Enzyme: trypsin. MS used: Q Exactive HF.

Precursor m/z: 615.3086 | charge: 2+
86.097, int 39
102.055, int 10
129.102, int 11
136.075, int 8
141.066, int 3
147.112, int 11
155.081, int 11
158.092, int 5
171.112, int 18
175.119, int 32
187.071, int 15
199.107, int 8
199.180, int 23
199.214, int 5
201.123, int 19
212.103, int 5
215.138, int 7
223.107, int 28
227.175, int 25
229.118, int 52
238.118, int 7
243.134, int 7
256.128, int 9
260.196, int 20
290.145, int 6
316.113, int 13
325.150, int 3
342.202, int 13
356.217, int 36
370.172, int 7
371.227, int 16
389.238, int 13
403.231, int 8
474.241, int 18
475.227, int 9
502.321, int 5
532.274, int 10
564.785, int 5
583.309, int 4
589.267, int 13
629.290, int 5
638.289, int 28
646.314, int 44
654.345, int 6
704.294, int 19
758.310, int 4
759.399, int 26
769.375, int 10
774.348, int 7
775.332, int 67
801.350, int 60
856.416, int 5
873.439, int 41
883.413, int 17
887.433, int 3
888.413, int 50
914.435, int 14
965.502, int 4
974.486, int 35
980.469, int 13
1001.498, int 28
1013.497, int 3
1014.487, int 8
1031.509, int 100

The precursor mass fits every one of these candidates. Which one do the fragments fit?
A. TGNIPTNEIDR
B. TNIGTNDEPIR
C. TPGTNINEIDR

C = TPGTNINEIDR. Matched b and y fragment ions: 6 for A, 2 for B and 12 for C.

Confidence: 99%
Peak annotations:
175.119  y1 +R
290.145  y2 +D
403.231  y3 +I
532.274  y4 +E
646.314  y5 +N
759.399  y6 +I
873.439  y7 +N
974.486  y8 +T
1031.509  y9 +G
564.785  y10²⁺ +P
199.107  b2 +TP
256.128  b3 +G
158.092  y1-NH3
629.290  y5-NH3
856.416  y7-NH3
1013.497  y9-H2O
1014.487  y9-NH3
238.118  b3-H2O
171.112  a2
370.172  internal PGTN
86.097  imm(L/I)
102.055  imm(E)
Apparently also in the isolation window: ADEIYYGNER [z=2] - b2 187.071, b3 316.113, y4 475.227, y5 638.289, y6 801.350, y7 914.435